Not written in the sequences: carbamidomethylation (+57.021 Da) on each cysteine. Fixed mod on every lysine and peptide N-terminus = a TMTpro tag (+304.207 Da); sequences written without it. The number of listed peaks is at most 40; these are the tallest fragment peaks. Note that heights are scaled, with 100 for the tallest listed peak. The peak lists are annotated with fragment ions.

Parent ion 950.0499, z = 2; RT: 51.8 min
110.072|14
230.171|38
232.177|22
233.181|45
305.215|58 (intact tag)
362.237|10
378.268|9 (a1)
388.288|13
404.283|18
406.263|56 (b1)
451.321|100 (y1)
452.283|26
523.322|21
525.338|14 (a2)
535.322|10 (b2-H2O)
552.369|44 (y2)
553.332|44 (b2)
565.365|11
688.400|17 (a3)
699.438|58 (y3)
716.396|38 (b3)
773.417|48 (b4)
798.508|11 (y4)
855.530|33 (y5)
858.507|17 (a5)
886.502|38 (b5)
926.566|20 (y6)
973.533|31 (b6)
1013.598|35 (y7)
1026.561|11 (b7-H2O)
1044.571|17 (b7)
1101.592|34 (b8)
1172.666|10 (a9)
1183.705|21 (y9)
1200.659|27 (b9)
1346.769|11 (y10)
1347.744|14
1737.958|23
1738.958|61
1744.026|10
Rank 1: TFYGLSAGVFTK (prob. 99%)
Mods: only the fixed ones
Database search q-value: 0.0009
Species: Homo sapiens
Neutral mass: 1898.085 Da
Order not shown by the fragments: none

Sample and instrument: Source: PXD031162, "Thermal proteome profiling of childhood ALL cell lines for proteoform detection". Organism(s): Homo sapiens. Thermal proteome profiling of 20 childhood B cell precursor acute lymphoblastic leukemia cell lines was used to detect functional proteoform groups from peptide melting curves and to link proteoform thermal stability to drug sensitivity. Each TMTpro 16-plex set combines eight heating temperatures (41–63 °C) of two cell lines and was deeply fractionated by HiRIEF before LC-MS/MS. Experimental condition: material: cells; health: childhood B cell precursor acute lymphoblastic leukemia; extract: soluble protein after heat treatment; fraction: 56. Enzyme: trypsin. Fragment spectra were generated by HCD and measured on Q Exactive HF.